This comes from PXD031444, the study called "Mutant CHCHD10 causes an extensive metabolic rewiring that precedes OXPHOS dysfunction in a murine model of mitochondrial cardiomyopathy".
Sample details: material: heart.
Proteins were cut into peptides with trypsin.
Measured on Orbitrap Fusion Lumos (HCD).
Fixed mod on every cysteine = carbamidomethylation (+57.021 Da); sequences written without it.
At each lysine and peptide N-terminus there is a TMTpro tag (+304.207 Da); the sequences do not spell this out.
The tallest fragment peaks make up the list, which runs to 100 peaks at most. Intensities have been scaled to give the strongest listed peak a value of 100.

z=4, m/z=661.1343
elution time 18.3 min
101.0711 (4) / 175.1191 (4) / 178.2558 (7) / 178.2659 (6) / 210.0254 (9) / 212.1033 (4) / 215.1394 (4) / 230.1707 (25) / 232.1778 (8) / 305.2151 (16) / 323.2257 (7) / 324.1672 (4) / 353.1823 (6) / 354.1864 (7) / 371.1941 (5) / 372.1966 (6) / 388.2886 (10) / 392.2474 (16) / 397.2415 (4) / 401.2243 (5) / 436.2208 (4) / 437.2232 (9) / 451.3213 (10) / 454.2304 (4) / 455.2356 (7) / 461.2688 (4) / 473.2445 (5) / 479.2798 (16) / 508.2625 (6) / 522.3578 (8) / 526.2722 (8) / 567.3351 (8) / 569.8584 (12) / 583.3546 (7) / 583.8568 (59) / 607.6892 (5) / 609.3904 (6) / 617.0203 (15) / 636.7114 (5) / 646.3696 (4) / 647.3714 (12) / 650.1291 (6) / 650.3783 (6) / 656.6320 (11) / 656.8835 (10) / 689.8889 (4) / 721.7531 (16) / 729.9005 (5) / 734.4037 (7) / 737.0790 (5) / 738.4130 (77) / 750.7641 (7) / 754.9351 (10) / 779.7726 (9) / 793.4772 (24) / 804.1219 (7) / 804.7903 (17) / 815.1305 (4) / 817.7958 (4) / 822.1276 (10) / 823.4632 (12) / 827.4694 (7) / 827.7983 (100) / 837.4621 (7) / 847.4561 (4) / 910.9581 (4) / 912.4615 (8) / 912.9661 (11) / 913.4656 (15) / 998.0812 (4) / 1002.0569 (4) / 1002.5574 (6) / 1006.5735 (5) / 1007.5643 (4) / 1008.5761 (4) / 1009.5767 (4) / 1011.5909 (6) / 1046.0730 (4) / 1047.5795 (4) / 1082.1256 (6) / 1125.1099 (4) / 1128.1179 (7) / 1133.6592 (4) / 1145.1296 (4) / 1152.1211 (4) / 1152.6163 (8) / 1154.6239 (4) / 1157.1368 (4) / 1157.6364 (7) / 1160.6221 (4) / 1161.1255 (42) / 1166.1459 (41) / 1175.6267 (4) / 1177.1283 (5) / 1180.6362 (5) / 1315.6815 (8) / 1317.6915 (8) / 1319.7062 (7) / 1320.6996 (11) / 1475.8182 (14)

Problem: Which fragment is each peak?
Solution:
451.3213  y1
522.3578  y2
609.3904  y3
793.4772  y5
397.2415  y5++
1133.6592  y8
567.3351  y8++
689.8889  y11++
1475.8182  y12
738.4130  y12++
636.7114  y13+++
998.0812  y14++
1082.1256  y16++
721.7531  y16+++
750.7641  y17+++
392.2474  b1
479.2798  b2
647.3714  b4
734.4037  b5
583.8568  b6++
754.9351  b10++
617.0203  b13+++
729.9005  y12-NH3++
461.2688  b2-H2O
656.6320  p-H2O++++
656.8835  p-NH3++++
305.2151  tag ion

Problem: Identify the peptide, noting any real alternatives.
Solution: SSPASKPGSTPSRPSSAK - very high

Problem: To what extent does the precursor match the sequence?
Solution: The theoretical m/z is 661.1327, which gives an error of +2.4 ppm.